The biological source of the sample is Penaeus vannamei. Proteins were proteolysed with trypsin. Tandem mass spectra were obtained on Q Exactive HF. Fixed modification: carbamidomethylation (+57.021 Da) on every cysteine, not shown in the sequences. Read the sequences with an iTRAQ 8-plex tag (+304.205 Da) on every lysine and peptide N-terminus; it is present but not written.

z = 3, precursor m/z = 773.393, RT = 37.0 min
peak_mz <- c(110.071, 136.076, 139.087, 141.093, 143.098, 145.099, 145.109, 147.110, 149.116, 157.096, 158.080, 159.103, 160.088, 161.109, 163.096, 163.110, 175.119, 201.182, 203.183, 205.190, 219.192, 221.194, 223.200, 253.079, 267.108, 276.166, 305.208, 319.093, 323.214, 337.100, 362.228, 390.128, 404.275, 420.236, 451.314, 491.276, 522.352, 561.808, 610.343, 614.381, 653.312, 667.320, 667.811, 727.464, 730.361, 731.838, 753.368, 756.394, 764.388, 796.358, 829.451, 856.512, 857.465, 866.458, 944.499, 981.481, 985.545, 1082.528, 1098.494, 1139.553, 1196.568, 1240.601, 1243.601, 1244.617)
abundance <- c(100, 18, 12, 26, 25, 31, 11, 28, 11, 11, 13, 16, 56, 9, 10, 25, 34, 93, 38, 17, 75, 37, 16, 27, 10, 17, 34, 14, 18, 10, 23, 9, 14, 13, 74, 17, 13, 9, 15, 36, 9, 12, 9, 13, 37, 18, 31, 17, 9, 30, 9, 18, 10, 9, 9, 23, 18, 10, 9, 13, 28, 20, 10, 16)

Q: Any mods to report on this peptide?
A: No, none to report.

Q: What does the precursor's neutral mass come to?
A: Neutral mass = 3 × (m/z − 1.00728) = 2317.157 Da.

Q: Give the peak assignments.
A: 451.314 -> y1 +K, 614.381 -> y2 +Y, 727.464 -> y3 +I, 856.512 -> y4 +E, 985.545 -> y5 +E, 561.808 -> y6++ +H, 362.228 -> b1 +G, 491.276 -> b2 +E, 753.368 -> b4 +FD, 866.458 -> b5 +L, 981.481 -> b6 +D, 1082.528 -> b7 +T, 1196.568 -> b8 +N, 667.320 -> b9++ +H, 731.838 -> b10++ +E, 796.358 -> b11++ +E, 610.343 -> a3, 110.071 -> immonium H, 136.076 -> immonium Y

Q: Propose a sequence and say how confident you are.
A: GEFDLDTNHEEIYK
Confidence: confident

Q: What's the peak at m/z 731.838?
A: The signal at m/z 731.838 corresponds to b10++, namely the first 10 residues (GEFDLDTNHE), charge 2+.

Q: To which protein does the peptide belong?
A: NADP-dependent oxidoreductase domain-containing protein (C7M84_024963, A0A423TZI1), residues 175 to 188.

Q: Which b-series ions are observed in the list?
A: b1, b2, b4, b5, b6, b7, b8, b9, b10 and b11.

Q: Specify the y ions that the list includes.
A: y1, y2, y3, y4, y5 and y6.